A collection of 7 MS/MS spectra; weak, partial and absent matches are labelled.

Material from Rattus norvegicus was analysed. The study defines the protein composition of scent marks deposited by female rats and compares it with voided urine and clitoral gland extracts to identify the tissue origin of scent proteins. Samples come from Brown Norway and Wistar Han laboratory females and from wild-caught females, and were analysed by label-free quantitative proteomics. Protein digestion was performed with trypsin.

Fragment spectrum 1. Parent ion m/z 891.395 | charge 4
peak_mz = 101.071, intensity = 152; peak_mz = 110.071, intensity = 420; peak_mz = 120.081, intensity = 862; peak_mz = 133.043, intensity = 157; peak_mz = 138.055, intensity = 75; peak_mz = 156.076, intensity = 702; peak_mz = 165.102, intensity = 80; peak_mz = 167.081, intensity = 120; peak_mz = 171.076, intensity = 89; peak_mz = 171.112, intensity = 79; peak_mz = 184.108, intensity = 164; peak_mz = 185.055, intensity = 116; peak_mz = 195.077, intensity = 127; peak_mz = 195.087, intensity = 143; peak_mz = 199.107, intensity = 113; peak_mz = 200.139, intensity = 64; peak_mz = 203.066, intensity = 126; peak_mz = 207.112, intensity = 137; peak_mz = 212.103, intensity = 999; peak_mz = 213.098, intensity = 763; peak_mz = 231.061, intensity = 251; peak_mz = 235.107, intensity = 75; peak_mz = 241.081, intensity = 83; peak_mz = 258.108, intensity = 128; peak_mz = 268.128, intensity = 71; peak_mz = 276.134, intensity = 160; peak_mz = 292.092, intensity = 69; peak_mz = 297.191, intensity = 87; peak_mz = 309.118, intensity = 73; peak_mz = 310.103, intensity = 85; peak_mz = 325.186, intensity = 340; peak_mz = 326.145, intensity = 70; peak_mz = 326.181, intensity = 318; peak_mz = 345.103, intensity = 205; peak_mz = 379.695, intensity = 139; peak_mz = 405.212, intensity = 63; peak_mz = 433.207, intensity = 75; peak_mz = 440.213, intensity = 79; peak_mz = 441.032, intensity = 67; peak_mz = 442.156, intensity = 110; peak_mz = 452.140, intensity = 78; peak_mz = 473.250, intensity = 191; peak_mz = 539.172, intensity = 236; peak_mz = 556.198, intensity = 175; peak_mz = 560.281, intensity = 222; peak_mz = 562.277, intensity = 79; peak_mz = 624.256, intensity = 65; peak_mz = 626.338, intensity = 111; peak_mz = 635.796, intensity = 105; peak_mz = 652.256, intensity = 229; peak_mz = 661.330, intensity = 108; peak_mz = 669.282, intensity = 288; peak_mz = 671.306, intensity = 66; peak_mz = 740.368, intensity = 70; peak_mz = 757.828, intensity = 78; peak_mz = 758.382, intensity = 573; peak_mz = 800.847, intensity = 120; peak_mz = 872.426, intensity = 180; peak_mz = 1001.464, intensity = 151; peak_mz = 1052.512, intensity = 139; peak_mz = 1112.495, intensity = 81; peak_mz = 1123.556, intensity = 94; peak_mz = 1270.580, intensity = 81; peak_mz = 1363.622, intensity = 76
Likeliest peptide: DDNPNLPPFQRPEAEAM[+15.9949]C[+57.0215]TSFQENPTSFLGH
Confidence in the match: highly likely, 95%
Runners-up: none close
Mods: oxidation on M17 and carbamidomethylation on C18; Protein: Albumin (Alb, P02770)
Peaks accounted for: 101.071 is Imm-Q, 110.071 is Imm-H, 120.081 is Imm-F, 133.043 is Imm-C(cam), 156.076 is y1, 171.112 is internal-LG, 184.108 is internal-NP-CO, 195.087 is y2-H2O, 199.107 is internal-PT, 203.066 is a2, 207.112 is internal-SF-CO, 212.103 is internal-NP, 213.098 is y2, 231.061 is b2, 235.107 is internal-SF, 258.108 is internal-QE, 276.134 is internal-FQ, 325.186 is internal-PNL, 326.145 is internal-NPN, 326.181 is y3, 345.103 is b3, 379.695 is y7^2, 405.212 is internal-SFLG, 433.207 is internal-PTSF, 442.156 is b4, 473.250 is y4, 539.172 is b5-NH3, 556.198 is b5, 560.281 is y5, 626.338 is internal-PPFQR, 652.256 is b6-NH3, 661.330 is y6, 669.282 is b6, 740.368 is y7-H2O, 758.382 is y7, 872.426 is y8, 1001.464 is y9, 1112.495 is y10-NH3, 1363.622 is y12

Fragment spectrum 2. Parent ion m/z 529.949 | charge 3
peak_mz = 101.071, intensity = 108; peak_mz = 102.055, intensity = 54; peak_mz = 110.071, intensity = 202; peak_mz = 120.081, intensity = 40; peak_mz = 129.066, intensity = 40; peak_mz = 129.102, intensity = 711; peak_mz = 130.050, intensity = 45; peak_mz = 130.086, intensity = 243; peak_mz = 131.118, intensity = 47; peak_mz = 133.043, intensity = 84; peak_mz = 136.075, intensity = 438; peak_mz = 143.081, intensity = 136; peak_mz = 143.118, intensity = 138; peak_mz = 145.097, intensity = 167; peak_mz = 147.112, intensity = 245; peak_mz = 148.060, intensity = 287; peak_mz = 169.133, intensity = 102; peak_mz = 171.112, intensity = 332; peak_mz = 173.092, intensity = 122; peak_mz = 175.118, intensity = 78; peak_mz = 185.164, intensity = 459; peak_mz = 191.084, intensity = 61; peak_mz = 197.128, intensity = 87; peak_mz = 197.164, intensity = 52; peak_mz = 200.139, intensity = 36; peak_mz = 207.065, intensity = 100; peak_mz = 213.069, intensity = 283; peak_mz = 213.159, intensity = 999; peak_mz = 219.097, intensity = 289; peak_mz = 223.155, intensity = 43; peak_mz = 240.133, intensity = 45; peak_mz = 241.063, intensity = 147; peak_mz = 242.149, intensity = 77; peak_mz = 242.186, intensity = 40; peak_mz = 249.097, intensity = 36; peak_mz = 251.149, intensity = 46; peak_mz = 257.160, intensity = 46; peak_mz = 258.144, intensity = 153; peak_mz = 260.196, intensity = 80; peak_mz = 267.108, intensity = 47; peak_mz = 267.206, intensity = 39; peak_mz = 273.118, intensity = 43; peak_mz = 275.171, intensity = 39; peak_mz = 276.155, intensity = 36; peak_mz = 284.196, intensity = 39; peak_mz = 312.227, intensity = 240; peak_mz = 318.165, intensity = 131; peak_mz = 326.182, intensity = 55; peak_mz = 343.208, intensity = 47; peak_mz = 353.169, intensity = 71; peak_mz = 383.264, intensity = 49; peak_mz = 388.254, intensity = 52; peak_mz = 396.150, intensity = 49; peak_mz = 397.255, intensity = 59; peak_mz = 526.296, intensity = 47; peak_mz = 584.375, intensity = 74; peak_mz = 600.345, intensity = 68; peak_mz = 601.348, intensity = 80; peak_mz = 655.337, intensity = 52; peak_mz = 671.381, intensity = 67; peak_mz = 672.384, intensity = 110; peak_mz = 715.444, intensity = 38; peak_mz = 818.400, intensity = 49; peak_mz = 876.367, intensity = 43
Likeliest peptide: KLQAC[+57.0215]C[+57.0215]DKPVLQK
Confidence in the match: highly likely, 90%
Runners-up: none close
Mods: carbamidomethylation on C5 and carbamidomethylation on C6; Protein: Albumin (Alb, P02770)
Peaks accounted for: 101.071 is Imm-Q, 129.102 is y1-H2O, 130.086 is y1-NH3, 133.043 is Imm-C(cam), 147.112 is y1, 242.186 is b2, 257.160 is y2-H2O, 258.144 is y2-NH3, 275.171 is y2, 388.254 is y3, 584.375 is y5, 876.367 is b7

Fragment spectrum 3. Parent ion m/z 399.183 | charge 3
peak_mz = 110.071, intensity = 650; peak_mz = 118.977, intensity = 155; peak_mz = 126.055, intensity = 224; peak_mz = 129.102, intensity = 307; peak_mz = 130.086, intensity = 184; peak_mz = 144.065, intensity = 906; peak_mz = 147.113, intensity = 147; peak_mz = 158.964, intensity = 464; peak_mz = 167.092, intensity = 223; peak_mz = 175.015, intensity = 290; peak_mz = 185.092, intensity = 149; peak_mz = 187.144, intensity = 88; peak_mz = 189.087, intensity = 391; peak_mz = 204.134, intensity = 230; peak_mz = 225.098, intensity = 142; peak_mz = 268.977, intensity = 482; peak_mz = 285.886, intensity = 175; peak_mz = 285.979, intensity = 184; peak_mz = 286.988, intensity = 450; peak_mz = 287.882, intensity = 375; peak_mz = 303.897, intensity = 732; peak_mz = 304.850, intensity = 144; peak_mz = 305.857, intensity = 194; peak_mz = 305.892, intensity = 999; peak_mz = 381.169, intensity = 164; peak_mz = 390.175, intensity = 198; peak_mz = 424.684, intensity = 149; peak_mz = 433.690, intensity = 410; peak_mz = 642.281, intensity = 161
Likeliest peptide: DTLSHEDH[+57.0215]GK
Confidence in the match: about even, 45%
Runners-up: DTLSHE[+57.0215]DHGK (less likely, 15%); DTLSHED[+57.0215]HGK (less likely, 10%)
Peaks accounted for for the leading candidate: 110.071 is Imm-H, 129.102 is y1-H2O, 130.086 is y1-NH3, 147.113 is y1, 189.087 is a2, 204.134 is y2, 381.169 is y6-H2O^2, 390.175 is y6^2, 424.684 is y7-H2O^2, 433.690 is y7^2, 642.281 is y5

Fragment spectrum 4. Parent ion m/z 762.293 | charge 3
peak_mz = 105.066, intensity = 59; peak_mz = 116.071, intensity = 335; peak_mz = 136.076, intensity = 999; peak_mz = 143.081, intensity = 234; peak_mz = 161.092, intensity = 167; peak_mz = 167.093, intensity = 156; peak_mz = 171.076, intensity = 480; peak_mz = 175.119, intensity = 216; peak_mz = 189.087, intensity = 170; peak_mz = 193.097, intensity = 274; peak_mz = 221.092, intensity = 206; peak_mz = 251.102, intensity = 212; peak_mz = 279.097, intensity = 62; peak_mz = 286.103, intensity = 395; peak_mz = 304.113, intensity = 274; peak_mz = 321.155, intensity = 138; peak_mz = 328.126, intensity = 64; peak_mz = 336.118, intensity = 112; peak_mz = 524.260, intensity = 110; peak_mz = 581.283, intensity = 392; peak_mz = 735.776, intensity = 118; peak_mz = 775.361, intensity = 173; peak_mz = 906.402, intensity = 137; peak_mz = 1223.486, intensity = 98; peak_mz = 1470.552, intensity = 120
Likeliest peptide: STDYGAGYSC[+57.0215]DSDMH[+57.0215]GWYR
Confidence in the match: more likely than not, 75%
Runners-up: none close
Peaks accounted for: 136.076 is Imm-Y, 161.092 is a2, 171.076 is b2-H2O, 175.119 is y1, 189.087 is b2, 193.097 is internal-YG-CO, 221.092 is internal-YG, 251.102 is internal-YS, 279.097 is internal-DY, 286.103 is b3-H2O, 304.113 is b3, 321.155 is y2-NH3, 336.118 is internal-DYG, 524.260 is y3, 581.283 is y4, 735.776 is y11^2, 775.361 is y5, 906.402 is y6, 1223.486 is y9, 1470.552 is y11

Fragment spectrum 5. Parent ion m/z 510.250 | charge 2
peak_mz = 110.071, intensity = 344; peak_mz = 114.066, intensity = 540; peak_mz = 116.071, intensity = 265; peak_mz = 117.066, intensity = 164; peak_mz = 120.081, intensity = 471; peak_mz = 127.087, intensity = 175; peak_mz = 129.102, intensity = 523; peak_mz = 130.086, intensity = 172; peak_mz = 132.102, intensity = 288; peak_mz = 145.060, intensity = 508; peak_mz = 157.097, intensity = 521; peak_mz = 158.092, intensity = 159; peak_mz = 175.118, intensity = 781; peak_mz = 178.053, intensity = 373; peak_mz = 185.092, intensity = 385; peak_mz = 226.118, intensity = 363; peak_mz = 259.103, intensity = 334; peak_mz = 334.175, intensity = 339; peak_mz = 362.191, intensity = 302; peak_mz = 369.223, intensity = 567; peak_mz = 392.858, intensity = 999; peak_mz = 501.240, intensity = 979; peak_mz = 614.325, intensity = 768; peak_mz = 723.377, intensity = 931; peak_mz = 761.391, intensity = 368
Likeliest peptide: SGNFID[-18.0106]QTR
Confidence in the match: more likely than not, 70%
Runners-up: SGNFIDQT[-18.0106]R (less likely, 15%)
Protein: Uromodulin (Umod, P27590)
Peaks accounted for for the leading candidate: 117.066 is a2, 120.081 is Imm-F, 145.060 is b2, 158.092 is y1-NH3, 175.118 is y1, 259.103 is b3, 501.240 is y4, 614.325 is y5, 761.391 is y6

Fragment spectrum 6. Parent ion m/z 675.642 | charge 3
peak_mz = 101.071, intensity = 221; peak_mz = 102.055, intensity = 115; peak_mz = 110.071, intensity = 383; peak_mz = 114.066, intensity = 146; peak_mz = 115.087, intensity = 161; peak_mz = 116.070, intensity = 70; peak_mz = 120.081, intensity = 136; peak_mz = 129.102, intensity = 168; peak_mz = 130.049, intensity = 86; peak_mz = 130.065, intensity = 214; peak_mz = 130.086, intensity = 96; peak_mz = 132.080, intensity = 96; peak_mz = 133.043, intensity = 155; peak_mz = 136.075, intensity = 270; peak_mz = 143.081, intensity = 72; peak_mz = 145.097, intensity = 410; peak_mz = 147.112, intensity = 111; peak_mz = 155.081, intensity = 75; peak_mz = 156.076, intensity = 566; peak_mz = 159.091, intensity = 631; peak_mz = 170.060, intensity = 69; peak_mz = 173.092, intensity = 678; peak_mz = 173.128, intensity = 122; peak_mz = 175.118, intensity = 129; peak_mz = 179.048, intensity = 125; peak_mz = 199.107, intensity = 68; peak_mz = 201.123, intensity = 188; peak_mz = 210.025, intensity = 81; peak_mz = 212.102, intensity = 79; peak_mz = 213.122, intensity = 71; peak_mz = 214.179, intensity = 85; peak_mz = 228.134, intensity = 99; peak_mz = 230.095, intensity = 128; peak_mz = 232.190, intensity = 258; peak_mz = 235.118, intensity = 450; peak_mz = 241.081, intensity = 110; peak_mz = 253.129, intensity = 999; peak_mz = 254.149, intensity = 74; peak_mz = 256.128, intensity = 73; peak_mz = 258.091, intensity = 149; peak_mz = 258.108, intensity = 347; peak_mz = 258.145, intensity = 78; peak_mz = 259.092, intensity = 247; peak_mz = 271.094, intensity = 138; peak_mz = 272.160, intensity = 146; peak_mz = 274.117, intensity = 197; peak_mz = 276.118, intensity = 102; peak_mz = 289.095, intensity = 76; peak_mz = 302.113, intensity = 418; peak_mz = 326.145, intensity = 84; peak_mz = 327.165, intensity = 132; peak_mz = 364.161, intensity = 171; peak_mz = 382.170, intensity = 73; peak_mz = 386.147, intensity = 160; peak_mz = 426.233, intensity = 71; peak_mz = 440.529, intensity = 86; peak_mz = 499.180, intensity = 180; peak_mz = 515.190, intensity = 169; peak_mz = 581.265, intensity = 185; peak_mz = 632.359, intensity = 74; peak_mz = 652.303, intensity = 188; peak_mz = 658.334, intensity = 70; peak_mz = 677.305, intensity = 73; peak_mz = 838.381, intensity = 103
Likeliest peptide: TAVTAAGTPC[+57.0215]QEWAAQEPH
Confidence in the match: highly likely, 90%
Runners-up: none close
Mods: carbamidomethylation on C10; Protein: Plasminogen (Plg, Q01177)
Peaks accounted for: 101.071 is Imm-Q, 102.055 is Imm-E, 110.071 is Imm-H, 115.087 is internal-AA-CO, 133.043 is Imm-C(cam), 143.081 is internal-AA, 145.097 is a2, 155.081 is b2-H2O, 156.076 is y1, 159.091 is Imm-W, 173.092 is b2, 173.128 is internal-VT-CO, 199.107 is internal-TP, 201.123 is internal-VT, 230.095 is internal-PC[+57.0215]-CO, 235.118 is y2-H2O, 253.129 is y2, 254.149 is b3-H2O, 256.128 is internal-GTP, 258.091 is internal-PC[+57.0215], 258.108 is internal-QE, 272.160 is b3, 289.095 is internal-C[+57.0215]Q, 327.165 is internal-AGTP, 364.161 is y3-H2O, 382.170 is y3, 386.147 is internal-PC[+57.0215]Q, 426.233 is b5-H2O, 515.190 is internal-PC[+57.0215]QE, 581.265 is y5, 652.303 is y6, 838.381 is y7

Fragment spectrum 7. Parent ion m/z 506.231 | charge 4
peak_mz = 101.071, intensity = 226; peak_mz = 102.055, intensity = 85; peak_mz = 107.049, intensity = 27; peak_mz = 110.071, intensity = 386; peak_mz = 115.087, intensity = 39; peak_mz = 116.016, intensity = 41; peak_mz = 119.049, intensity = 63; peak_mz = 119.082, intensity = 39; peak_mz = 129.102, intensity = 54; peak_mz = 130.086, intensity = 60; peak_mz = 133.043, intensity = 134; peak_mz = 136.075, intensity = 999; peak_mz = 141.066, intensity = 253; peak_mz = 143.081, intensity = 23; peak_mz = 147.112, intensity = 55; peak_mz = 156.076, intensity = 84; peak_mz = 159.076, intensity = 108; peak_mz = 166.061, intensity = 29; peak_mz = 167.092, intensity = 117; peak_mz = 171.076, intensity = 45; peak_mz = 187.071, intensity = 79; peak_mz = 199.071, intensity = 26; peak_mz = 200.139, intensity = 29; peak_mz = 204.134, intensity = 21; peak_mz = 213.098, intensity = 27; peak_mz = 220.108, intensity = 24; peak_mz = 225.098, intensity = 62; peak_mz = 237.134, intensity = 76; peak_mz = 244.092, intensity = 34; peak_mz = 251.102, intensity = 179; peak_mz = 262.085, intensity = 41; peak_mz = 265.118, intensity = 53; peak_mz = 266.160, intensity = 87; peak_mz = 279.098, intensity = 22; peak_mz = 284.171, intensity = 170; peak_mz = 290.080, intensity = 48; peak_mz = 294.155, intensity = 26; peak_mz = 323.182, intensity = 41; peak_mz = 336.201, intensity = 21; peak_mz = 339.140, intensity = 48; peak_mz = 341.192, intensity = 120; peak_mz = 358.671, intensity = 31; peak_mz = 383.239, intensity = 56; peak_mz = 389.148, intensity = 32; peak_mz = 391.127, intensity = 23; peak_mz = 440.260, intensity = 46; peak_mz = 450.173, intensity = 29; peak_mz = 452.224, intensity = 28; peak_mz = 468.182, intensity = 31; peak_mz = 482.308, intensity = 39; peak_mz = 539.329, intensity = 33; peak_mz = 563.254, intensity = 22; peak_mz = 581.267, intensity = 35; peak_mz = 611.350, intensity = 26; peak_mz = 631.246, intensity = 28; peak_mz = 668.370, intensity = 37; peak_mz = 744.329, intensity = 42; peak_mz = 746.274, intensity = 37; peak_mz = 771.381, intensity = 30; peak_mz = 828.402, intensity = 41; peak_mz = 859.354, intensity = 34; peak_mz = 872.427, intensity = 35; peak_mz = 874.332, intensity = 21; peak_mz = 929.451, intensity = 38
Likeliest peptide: [+57.0215]-ADYESHNLYTC[+57.0215]EVVHK
Confidence in the match: about even, 45%
Runners-up: ADYESH[+57.0215]NLYTC[+57.0215]EVVHK (less likely, 15%)
Peaks accounted for for the leading candidate: 101.071 is a1, 102.055 is Imm-E, 110.071 is Imm-H, 129.102 is y1-H2O, 130.086 is y1-NH3, 133.043 is Imm-C(cam), 136.075 is Imm-Y, 147.112 is y1, 225.098 is internal-SH, 237.134 is internal-VH, 244.092 is b2, 251.102 is internal-DY-CO, 262.085 is internal-TC[+57.0215], 265.118 is internal-YT, 266.160 is y2-H2O, 279.098 is internal-DY, 284.171 is y2, 290.080 is internal-C[+57.0215]E, 336.201 is internal-VVH, 339.140 is internal-SHN, 383.239 is y3, 389.148 is b3-H2O, 391.127 is internal-TC[+57.0215]E, 452.224 is internal-SHNL, 468.182 is internal-ESHN, 482.308 is y4, 611.350 is y5, 771.381 is y6, 872.427 is y7, 874.332 is b7